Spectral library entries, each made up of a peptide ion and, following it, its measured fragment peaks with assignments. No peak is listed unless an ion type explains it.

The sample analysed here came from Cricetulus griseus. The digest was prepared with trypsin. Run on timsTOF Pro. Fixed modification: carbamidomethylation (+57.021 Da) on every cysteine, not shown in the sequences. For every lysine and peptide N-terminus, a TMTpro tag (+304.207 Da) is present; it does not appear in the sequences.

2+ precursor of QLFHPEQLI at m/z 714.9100
110.072 | 100 <imm(H)>
120.081 | 49 <imm(F)>
355.161 | 30 <internal-PEQ>
433.274 | 20 <b1>
468.246 | 12 <internal-PEQL>
546.356 | 35 <b2>
599.336 | 13 <y5>
665.431 | 21 <a3>
693.423 | 99 <b3>
718.387 | 5 <y6-H2O>
736.401 | 6 <y6>
802.487 | 46 <a4>
830.482 | 81 <b4>
927.533 | 3 <b5>
1056.579 | 35 <b6>
1156.642 | 17 <a7>
1184.638 | 50 <b7>
1297.716 | 25 <b8>
Certainty: secure

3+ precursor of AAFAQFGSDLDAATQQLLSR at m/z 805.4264
120.082 | 100 <imm(F)>
201.121 | 11 <internal-LS>
375.229 | 5 <y3>
376.252 | 13 <b1>
447.289 | 18 <b2>
566.357 | 7 <a3>
594.355 | 49 <b3>
616.374 | 11 <y5>
665.390 | 43 <b4>
744.440 | 7 <y6>
765.451 | 7 <a5>
793.451 | 71 <b5>
845.479 | 31 <y7>
916.518 | 24 <y8>
969.554 | 9 <y9-H2O>
987.553 | 22 <y9>
997.534 | 6 <b7>
1102.583 | 29 <y10>
1215.664 | 7 <y11>
Certainty: secure

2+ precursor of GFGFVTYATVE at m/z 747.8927
120.081 | 77 <imm(F)>
136.077 | 100 <imm(Y)>
509.305 | 3 <b2>
566.323 | 21 <b3>
685.399 | 11 <a4>
713.391 | 69 <b4>
812.458 | 49 <b5>
895.498 | 51 <b6-H2O>
913.506 | 56 <b6>
1147.608 | 3 <b8>
Certainty: secure